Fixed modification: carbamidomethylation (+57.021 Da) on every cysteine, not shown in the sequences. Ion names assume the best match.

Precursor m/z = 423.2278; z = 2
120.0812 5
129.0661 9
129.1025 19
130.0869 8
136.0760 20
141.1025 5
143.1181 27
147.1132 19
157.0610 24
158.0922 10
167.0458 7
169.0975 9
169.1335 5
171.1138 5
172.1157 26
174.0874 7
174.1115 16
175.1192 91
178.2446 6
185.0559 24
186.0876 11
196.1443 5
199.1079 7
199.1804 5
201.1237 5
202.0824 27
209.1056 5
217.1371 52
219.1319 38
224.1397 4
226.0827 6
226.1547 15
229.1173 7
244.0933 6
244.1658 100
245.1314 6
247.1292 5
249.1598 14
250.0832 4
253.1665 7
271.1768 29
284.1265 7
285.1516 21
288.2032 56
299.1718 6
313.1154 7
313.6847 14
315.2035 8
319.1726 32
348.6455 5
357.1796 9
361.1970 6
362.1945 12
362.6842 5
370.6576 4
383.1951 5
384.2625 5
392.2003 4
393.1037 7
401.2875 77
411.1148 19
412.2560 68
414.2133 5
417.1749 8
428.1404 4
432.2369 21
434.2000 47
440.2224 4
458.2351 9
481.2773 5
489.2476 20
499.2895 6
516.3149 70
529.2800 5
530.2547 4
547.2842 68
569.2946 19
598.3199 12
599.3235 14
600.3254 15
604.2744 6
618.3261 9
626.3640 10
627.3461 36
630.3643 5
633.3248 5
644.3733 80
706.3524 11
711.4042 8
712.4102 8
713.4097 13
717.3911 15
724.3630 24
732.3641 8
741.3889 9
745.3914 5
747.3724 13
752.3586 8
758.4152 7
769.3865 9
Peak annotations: [(175.12, "y1"), (288.20, "y2"), (401.29, "y3"), (516.31, "y4"), (644.37, "y5"), (758.42, "y6"), (202.08, "b2"), (158.09, "y1-NH3"), (271.18, "y2-NH3"), (384.26, "y3-NH3"), (499.29, "y4-NH3"), (626.36, "y5-H2O"), (627.35, "y5-NH3"), (313.68, "y5-H2O^2+"), (741.39, "y6-NH3"), (185.06, "b2-NH3"), (313.12, "b3-NH3"), (428.14, "b4-NH3"), (174.09, "a2"), (357.18, "internal-QDL")]
Candidates, best first:
- SNQDLLR [probable]
Chemical formula: C34H60N12O13
Monoisotopic mass: 844.4403 Da
Bond coverage: 6 of 6
Observed mass: 844.441 Da
Probable co-eluting peptide: GAGIIDGSR, charge 2, m/z 423.23; its peaks: b2 129.07, b3 186.09, b4 299.17, y3 319.17, b5 412.26, y4 434.20, y5 547.28, y7 717.39

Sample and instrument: Organism of origin: Moorella thermoacetica ATCC 39073. The sample: strain: ATCC 39073. The protein sample was treated with trypsin for digestion. The peptide ions were fragmented by HCD; the mass spectrometer was Orbitrap Fusion Lumos.